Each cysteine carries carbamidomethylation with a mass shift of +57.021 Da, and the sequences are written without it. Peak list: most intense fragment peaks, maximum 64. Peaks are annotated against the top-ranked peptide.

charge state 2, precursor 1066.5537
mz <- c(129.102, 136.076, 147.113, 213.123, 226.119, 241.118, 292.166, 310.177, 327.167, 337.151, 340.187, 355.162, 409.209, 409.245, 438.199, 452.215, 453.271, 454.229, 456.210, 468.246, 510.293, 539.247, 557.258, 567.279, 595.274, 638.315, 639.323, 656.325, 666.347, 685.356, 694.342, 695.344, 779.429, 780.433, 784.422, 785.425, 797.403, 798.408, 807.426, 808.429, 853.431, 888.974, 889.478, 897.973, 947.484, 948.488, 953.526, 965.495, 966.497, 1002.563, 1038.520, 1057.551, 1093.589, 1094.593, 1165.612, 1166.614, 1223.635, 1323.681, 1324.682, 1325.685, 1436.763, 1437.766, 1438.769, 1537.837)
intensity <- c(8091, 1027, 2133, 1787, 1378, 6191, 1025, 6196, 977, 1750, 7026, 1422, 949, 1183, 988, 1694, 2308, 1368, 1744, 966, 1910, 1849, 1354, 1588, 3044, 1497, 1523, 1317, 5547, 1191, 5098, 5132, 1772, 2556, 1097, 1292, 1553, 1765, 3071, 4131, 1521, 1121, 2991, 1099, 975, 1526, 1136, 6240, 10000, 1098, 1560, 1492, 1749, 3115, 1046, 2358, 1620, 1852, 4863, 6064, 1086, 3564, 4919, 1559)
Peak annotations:
147.113: y_1
310.177: y_2
409.245: y_3
510.293: y_4
797.403: y_7
965.495: y_9
1093.589: y_10
1323.681: y_12
1436.763: y_13
129.102: y_1-H2O
292.166: y_2-H2O
947.484: y_9-H2O
1057.551: p-H2O^2+
136.076: Imm-Y
Hits: {"QNKPEVITEKPAGTETVYK": "strong, 90%"}
Monoisotopic mass: 2131.1161 Da
Bond coverage: 9 of 18
Precursor neutral mass: 2131.093 Da
Residues whose order the peaks leave open: Q1-V6, T8-E9, P11-A12, G13-E15

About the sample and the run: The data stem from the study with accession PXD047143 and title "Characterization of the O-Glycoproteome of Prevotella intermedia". The analysed material came from Prevotella intermedia ATCC 25611 = DSM 20706. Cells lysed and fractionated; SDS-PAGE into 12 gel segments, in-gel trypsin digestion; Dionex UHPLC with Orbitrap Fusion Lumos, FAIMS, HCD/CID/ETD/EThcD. Experimental condition: strain: ATCC 25611. Enzyme: trypsin. Analysis was carried out on Orbitrap Fusion Lumos.